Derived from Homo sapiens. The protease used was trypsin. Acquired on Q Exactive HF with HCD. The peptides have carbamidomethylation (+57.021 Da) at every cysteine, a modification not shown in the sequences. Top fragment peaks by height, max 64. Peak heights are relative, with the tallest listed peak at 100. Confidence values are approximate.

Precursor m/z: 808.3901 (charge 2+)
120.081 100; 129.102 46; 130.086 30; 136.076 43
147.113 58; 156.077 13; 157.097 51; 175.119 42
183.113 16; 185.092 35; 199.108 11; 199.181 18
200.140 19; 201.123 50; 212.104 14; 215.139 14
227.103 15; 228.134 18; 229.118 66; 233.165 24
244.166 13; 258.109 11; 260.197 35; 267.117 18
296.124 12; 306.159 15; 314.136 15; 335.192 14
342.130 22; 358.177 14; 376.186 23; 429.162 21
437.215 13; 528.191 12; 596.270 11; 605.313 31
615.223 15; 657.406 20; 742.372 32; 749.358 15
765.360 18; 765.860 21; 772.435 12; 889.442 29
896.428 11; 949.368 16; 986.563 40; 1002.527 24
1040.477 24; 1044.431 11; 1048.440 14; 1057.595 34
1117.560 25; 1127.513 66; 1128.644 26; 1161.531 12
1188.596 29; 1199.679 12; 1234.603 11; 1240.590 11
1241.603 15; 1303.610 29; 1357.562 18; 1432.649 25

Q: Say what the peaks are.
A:
ion	m/z
imm(F)	120.081
y1-H2O+	129.102
y1-NH3+	130.086
y1+	147.113
a2+	201.123
b2+	229.118
y3+	335.192
b3-H2O+	358.177
b3+	376.186
y6+	749.358
y7+	896.428
y9+	1040.477
y10+	1127.513
y11+	1240.590
y11+ isotope	1241.603

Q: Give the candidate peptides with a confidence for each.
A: {"EVFISGSFNNWSTK": "almost certain"}

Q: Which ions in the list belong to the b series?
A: b2 and b3.

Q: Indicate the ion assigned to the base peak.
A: That peak, m/z 120.081, is imm(F): the immonium ion of phenylalanine.

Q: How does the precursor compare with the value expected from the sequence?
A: The m/z calculates to 808.3912, so the error is -1.3 ppm.

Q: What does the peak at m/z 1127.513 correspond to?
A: The identity of the m/z 1127.513 peak is y10+: the last 10 residues (SGSFNNWSTK), charge 1+.